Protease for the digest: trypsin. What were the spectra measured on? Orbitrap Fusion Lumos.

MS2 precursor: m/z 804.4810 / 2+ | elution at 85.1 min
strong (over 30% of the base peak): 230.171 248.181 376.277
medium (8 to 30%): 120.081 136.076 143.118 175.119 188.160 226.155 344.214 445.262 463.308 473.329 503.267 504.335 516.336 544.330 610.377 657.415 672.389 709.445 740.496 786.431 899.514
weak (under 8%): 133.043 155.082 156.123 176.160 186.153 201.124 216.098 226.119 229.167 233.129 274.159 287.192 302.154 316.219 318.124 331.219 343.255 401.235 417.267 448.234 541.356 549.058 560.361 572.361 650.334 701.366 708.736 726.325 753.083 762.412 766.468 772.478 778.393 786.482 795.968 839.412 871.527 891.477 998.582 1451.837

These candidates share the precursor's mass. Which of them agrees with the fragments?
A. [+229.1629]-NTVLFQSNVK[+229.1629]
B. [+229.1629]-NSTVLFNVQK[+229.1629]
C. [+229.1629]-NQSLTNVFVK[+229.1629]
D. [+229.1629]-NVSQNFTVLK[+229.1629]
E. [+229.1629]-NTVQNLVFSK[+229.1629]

E, sequence [+229.1629]-NTVQNLVFSK[+229.1629].

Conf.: high
Fragment assignments: 120.081 imm F; 230.171 cleaved tag; 316.219 a1; 344.214 b1; 376.277 y1; 417.267 a2; 445.262 b2; 463.308 y2; 516.336 a3; 544.330 b3; 610.377 y3; 672.389 b4; 709.445 y4; 786.431 b5; 795.968 prec-17(2+); 871.527 a6; 899.514 b6; 998.582 b7